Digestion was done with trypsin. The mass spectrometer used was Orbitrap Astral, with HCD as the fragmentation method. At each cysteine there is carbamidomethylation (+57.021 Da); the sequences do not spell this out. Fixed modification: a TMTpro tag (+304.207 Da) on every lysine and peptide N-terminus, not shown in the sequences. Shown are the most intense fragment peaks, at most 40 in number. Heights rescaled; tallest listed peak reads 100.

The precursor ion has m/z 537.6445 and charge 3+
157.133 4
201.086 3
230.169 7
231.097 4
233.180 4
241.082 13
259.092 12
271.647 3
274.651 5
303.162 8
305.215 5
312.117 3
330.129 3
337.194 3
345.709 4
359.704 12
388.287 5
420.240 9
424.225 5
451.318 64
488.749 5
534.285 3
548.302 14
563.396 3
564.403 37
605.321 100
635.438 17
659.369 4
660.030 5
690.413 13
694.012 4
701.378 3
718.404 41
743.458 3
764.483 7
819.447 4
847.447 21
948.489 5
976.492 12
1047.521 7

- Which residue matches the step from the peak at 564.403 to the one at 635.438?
  They sit 71.035 apart, and that matches alanine (A) (residue mass 71.037).

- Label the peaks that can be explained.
  451.318	y1 +K
564.403	y2 +L
635.438	y3 +A
764.483	y4 +E
420.240	b1 +N[+0.9840]
548.302	b2 +Q
605.321	b3 +G
718.404	b4 +I
847.447	b5 +E
976.492	b6 +E
1047.521	b7 +A
701.378	b4-NH3
690.413	a4
819.447	a5
948.489	a6
201.086	int. EA
231.097	int. EE-CO
241.082	int. EE-H2O
259.092	int. EE
312.117	int. EEA-H2O
330.129	int. EEA
305.215	intact tag

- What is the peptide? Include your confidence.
  N[+0.9840]QGIEEALK
ID confidence: 0.98
Alternative assignments: none

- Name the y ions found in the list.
  y1, y2, y3 and y4.